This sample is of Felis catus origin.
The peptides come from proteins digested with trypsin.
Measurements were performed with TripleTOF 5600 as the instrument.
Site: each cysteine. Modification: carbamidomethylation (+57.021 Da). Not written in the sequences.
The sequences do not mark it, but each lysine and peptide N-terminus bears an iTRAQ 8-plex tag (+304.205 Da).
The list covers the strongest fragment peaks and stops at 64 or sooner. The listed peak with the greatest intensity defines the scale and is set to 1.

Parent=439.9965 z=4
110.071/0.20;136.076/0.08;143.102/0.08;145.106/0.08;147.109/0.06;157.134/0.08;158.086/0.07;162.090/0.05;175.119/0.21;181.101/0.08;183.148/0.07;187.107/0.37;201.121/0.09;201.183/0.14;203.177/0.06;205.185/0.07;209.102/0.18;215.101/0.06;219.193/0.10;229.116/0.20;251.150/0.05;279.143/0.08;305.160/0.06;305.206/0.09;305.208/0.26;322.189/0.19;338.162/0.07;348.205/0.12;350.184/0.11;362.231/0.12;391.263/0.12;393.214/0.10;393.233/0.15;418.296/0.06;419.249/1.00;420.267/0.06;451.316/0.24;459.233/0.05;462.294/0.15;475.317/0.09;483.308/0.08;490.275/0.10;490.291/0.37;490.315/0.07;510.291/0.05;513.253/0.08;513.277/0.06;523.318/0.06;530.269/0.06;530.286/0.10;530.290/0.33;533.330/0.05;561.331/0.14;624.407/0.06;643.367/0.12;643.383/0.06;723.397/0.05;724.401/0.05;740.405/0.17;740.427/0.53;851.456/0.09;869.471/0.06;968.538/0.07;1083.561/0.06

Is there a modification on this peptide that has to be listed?
The answer is no.

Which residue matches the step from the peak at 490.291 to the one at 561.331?
The difference is 71.040, which corresponds to alanine (A), residue mass 71.037.

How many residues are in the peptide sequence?
13 residues long.

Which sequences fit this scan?
NAALDVEPIHAFR
Conf.: 0.99

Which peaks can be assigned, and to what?
110.07 = Imm-H, 175.12 = y1, 251.15 = internal IH, 305.16 = y2-NH3, 322.19 = y2, 348.21 = internal PIH, 391.26 = a1, 419.25 = b1, 462.29 = a2, 490.29 = b2, 513.25 = y4-NH3, 530.29 = y4, 533.33 = a3, 561.33 = b3, 643.37 = y5, 723.40 = y6-NH3, 740.43 = y6, 851.46 = y7-H2O, 869.47 = y7, 968.54 = y8, 1083.56 = y9

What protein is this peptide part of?
Striatin 4 (STRN4, A0ABI8AGN9), residues 625 to 637.

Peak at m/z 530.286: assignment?
Peak at m/z 530.286, assigned y4: the last 4 residues (HAFR), charge 1+.